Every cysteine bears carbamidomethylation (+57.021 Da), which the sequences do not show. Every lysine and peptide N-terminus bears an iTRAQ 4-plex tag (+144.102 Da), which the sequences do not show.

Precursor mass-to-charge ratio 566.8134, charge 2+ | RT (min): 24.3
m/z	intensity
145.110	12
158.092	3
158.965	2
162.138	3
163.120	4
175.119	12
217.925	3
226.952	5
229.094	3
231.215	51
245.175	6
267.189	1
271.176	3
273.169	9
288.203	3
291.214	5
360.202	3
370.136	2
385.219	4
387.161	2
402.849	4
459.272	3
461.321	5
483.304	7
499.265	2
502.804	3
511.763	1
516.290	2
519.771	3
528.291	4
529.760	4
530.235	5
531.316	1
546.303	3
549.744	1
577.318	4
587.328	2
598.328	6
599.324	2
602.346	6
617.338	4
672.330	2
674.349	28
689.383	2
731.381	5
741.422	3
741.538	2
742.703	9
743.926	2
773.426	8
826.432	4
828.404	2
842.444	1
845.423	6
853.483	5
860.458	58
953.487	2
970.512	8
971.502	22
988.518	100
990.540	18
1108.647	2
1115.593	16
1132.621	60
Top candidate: QSVSANNLR [firm, 99%]
Elemental formula: C43[13C]3H81N16[15N]O16 | Intensity explained: 38% | Neutral mass: 1131.612 Da | Residues the ladder does not order: none
Labelled peaks: 175.119 y1+, 288.203 y2+, 516.290 y4+, 587.328 y5+, 773.426 y7+, 860.458 y8+, 273.169 b1+, 360.202 b2+, 459.272 b3+, 546.303 b4+, 617.338 b5+, 731.381 b6+, 845.423 b7+, 158.092 y1-NH3+, 271.176 y2-NH3+, 385.219 y3-NH3+, 499.265 y4-NH3+, 842.444 y8-H2O+, 528.291 b4-H2O+, 599.324 b5-H2O+, 828.404 b7-NH3+, 245.175 a1+, 1132.621 precursor+, 387.161 internal-SANN, 145.110 cleaved tag

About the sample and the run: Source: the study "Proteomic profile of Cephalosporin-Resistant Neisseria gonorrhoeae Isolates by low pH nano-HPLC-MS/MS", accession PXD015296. Organism: Neisseria gonorrhoeae. Experimental condition: material: cells; medium: GC agar; time: 20 h growth; extract: whole-cell lysate, tryptic peptides; itraq channels: reference strain ATCC 49226 (114) and three cephalosporin-resistant clinical isolates (115, 116, 117). Digestion enzyme: trypsin. Note that the instrument was Q Exactive.